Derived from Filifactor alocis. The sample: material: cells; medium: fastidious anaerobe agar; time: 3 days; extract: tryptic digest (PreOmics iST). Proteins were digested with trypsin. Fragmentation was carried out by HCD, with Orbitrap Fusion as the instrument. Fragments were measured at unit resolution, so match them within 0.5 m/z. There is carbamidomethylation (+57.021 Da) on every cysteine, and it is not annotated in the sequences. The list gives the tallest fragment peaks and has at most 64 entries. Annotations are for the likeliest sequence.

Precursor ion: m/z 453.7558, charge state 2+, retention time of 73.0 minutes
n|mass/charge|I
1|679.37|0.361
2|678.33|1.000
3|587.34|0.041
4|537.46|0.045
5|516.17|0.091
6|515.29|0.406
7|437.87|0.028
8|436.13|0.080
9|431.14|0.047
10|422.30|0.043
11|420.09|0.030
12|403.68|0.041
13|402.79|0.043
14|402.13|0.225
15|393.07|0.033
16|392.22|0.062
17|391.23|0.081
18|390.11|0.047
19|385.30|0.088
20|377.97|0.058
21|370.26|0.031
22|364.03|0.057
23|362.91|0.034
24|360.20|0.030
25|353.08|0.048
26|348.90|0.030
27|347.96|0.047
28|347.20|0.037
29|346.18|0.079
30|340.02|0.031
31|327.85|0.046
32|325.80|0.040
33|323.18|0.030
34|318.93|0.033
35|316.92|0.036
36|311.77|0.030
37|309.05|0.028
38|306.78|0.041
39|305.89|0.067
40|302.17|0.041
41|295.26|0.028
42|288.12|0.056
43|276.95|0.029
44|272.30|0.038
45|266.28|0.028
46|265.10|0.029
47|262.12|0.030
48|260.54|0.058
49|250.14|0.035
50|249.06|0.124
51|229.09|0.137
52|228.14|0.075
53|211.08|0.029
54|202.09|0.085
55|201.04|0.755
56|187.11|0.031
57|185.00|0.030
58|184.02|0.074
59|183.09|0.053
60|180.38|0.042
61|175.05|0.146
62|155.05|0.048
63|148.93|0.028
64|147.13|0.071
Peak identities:
175.05 y1
288.12 y2
402.13 y3
515.29 y4
678.33 y5
229.09 b2
211.08 b2-H2O
201.04 a2
516.17 y4 isotope
679.37 y5 isotope
Top candidate: DLYLNIR
Estimated probability: 98%
Modified residues: none
Molecular formula: C41H67N11O12
Precursor mass error: -0.0 ppm
Share of listed intensity explained: 56%
Cleavages seen: 5 of 6
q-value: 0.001